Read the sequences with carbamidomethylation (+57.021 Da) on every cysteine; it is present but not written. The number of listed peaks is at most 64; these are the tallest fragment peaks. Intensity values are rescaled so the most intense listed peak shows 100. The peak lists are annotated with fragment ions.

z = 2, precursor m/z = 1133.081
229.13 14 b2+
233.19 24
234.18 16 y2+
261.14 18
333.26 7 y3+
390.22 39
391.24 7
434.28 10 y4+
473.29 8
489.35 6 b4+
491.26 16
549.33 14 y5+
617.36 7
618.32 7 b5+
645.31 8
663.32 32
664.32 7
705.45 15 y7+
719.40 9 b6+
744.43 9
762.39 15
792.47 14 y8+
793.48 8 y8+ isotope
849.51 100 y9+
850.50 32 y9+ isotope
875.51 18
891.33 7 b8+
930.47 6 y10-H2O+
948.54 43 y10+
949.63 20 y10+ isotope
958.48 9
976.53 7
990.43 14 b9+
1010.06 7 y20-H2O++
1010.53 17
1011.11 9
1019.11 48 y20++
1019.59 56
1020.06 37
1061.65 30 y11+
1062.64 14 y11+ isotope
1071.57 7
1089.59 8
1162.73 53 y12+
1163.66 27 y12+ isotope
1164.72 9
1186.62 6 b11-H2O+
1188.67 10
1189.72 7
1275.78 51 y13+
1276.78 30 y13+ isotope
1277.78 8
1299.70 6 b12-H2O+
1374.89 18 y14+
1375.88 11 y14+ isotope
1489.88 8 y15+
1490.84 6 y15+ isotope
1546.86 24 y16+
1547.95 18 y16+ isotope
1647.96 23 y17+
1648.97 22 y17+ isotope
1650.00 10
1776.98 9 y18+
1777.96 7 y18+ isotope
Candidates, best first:
1. VEPYETGDVLTLVGSGVDTVSK - high, 99%
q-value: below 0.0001 | Neutral mass: 2264.147 Da

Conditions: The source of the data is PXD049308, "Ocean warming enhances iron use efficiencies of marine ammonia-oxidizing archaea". The sample analysed here came from Nitrosopumilus maritimus SCM1. Conditions of this sample: strain: SCM1; material: whole cells; medium: trace metal clean medium with 1 mM ammonia. Proteins were digested with trypsin. Instrument of acquisition: Orbitrap Fusion. Expect fragment mass errors of up to 0.5 m/z.